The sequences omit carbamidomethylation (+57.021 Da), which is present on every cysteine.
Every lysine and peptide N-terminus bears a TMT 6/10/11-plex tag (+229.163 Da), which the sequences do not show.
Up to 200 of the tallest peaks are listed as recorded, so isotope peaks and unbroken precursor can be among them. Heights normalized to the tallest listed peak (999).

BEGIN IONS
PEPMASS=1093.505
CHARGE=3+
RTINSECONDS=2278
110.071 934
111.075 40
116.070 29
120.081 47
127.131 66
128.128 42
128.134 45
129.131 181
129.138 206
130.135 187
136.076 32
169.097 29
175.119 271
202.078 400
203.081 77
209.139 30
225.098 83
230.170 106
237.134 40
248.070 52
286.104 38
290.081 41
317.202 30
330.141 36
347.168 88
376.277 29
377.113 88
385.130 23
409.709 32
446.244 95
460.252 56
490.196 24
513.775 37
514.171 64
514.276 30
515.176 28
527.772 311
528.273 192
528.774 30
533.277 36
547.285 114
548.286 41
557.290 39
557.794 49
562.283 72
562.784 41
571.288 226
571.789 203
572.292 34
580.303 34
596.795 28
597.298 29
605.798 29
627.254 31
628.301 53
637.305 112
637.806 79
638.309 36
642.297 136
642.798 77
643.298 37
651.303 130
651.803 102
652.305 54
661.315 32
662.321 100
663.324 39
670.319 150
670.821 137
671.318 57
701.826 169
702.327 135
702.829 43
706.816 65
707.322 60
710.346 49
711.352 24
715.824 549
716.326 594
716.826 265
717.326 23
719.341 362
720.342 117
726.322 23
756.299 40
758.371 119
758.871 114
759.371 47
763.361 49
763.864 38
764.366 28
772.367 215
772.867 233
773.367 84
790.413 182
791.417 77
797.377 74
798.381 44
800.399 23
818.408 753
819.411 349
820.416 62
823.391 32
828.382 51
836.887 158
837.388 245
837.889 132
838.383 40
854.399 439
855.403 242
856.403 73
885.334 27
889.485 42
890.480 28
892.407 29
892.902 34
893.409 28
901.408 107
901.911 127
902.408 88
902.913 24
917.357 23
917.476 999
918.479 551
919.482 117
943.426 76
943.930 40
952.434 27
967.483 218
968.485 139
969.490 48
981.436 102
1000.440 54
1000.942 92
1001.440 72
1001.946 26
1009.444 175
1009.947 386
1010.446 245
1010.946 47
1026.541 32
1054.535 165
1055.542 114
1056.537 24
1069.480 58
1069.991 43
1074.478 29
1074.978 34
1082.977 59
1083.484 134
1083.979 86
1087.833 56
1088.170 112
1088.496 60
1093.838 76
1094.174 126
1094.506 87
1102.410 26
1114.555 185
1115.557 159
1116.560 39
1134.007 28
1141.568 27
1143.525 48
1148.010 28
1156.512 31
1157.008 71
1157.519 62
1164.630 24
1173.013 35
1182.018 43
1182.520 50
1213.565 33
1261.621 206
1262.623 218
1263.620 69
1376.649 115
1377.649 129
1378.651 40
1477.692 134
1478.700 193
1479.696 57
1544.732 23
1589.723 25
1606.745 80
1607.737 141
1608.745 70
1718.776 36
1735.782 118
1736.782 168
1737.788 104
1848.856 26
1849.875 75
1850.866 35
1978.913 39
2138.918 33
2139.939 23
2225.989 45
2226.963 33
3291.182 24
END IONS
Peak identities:
mz,ion
917.476,b7
110.071,Imm-H
818.408,b6
716.326,b11 2+ isotope
918.479,b7 isotope
715.824,b11 2+
854.399,y8
1009.947,b16 2+ isotope
719.341,b5
819.411,b6 isotope
527.772,b8 2+
175.119,y1
716.826,b11 2+ 2nd isotope
1010.446,b16 2+ 2nd isotope
837.388,b13 2+ isotope
855.403,y8 isotope
772.867,b12 2+ isotope
571.288,b9 2+
967.483,y9
1262.623,y11 isotope
772.367,b12 2+
129.138,tag reporter
1261.621,y11
571.789,b9 2+ isotope
1478.700,y13 isotope
528.273,b8 2+ isotope
130.135,tag reporter
1114.555,y10
790.413,a6
129.131,tag reporter
1009.444,b16 2+
1736.782,y15 isotope
1054.535,b8
1115.557,y10 isotope
836.887,b13 2+
1607.737,y14 isotope
968.485,y9 isotope
642.297,b10-H2O 2+
1083.484,b17 2+ isotope
1477.692,y13
837.889,b13 2+ 2nd isotope
651.303,b10 2+
1377.649,y12 isotope
901.911,b14 2+ isotope
1735.782,y15
720.342,b5 isotope
919.482,b7 2nd isotope
1376.649,y12
1055.542,b8 isotope
547.285,y5
1088.170,prec-NH3 3+ isotope
901.408,b14 2+
230.170,intact tag
1737.788,y15 2nd isotope
651.803,b10 2+ isotope
662.321,b4
446.244,b2
1000.942,b16-H2O 2+ isotope
902.408,b14 2+ 2nd isotope
377.113,int SCE
347.168,y3
1083.979,b17 2+ 2nd isotope
773.367,b12 2+ 2nd isotope
225.098,int HS
1606.745,y14
642.798,b10-H2O 2+ isotope
791.417,a6 isotope
797.377,y7
856.403,y8 2nd isotope
1001.440,b16-H2O 2+ 2nd isotope
562.283,b9-H2O 2+
1157.008,b18 2+ isotope
1608.745,y14 2nd isotope
1263.620,y11 2nd isotope
127.131,tag reporter
706.816,b11-H2O 2+
514.171,int HSCE
1157.519,b18 2+ 2nd isotope
820.416,b6 2nd isotope
707.322,b11-H2O 2+ isotope
1088.496,prec-NH3 3+ 2nd isotope
1082.977,b17 2+
1069.480,y18 2+
1479.696,y13 2nd isotope
460.252,y4
1087.833,prec-NH3 3+
1000.440,b16-H2O 2+
652.305,b10 2+ 2nd isotope
248.070,int SC
710.346,y6
763.361,b12-H2O 2+
969.490,y9 2nd isotope
1010.946,b16 2+ 3rd isotope
120.081,Imm-F
128.134,tag reporter
798.381,y7 isotope
1069.991,y18 2+ isotope
889.485,a7
128.128,tag reporter
290.081,int CE
548.286,y5 isotope
562.784,b9-H2O 2+ isotope
237.134,int VH
111.075,Imm-H isotope
838.383,b13 2+ 3rd isotope
1378.651,y12 2nd isotope
1116.560,y10 2nd isotope
663.324,b4 isotope
763.864,b12-H2O 2+ isotope
643.298,b10-H2O 2+ 2nd isotope
533.277,b3
330.141,y3-NH3
1173.013,y20-NH3 2+
892.902,b14-H2O 2+ isotope
572.292,b9 2+ 2nd isotope
136.076,Imm-Y
1026.541,a8
1156.512,b18 2+
528.774,b8 2+ 2nd isotope
317.202,b1
209.139,int VH-CO
892.407,b14-H2O 2+
890.480,a7 isotope
893.409,b14-H2O 2+ 2nd isotope
764.366,b12-H2O 2+ 2nd isotope
515.176,int HSCE isotope
1141.568,b9
1848.856,y16
1001.946,b16-H2O 2+ 3rd isotope
1589.723,y14-NH3
902.913,b14 2+ 3rd isotope
1056.537,b8 2nd isotope
490.196,int SCEI
711.352,y6 isotope
800.399,b6-H2O
385.130,int HSC
717.326,b11 2+ 3rd isotope
Sequences that fit:
  SESEGVVHSCEIEETDFFIGSYSIGDR	almost certain
Modified residues: only the fixed ones; Molecular formula: C138[13C]4H213N34[15N]O52S; Theoretical neutral mass: 3277.4924 Da; Explained intensity: 83%; Backbone bonds with an ion: 25 of 26; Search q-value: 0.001

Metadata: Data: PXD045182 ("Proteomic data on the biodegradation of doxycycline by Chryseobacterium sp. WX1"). Taxon: Chryseobacterium sp. P567. Recorded for this sample: strain: WX1; material: cells; time: 24 h; medium: doxycycline degradation medium. Cleaved with trypsin. Mass spectrometer Orbitrap Exploris 480, fragmentation HCD.